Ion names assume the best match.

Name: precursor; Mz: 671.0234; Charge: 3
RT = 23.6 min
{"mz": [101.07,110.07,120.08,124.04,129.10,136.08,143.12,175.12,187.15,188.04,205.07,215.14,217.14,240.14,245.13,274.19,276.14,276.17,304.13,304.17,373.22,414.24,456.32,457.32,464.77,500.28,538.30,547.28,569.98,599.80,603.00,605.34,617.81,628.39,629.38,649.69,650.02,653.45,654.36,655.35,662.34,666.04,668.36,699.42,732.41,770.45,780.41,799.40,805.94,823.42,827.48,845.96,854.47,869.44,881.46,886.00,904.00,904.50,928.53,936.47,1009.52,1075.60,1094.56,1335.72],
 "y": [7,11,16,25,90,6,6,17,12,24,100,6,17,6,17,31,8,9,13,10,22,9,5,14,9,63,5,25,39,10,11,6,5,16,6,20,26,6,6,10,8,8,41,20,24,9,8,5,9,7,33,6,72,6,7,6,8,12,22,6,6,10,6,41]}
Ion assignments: 120.08 imm F, 136.08 imm Y, 175.12 y1, 205.07 b2, 217.14 internal PF-CO, 240.14 b3-CH4SO, 245.13 internal PF, 274.19 y2, 276.14 a3, 276.17 internal FK, 304.13 b3, 373.22 internal PFK, 414.24 y8^2+, 464.77 y9^2+, 500.28 y4, 538.30 y10^2+, 569.98 y15^3+, 603.00 y16^3+, 628.39 y5, 649.69 parent-CH4SO^3+, 650.02 parent-CH4SO^3+ iso1, 668.36 y12^2+, 699.42 y6, 732.41 y13^2+, 770.45 y7, 780.41 internal PFKPYF, 805.94 y14^2+, 827.48 y8, 845.96 y15-NH3^2+, 854.47 y15^2+, 869.44 b16^2+, 904.00 y16^2+, 904.50 y16^2+ iso1, 928.53 y9, 936.47 b8, 1075.60 y10, 1335.72 y12
Match: GM(ox)VPFKPYFTGAAKPEVR
Conf.: very high, 99%
Modifications: oxidation on M2
Formula: C94H143N23O24S
Precursor mass error: +4.3 ppm
Intensity explained: 70%
Cleavages seen: 14 of 17
Observed mass: 2010.048 Da
Cleavage: one end was not made by the enzyme

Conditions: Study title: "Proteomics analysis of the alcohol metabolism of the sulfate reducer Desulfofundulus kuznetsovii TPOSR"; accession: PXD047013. organism=Desulfofundulus sp. TPOSR. Peptides were produced with trypsin as the protease. These are HCD spectra acquired on Orbitrap Exploris 480.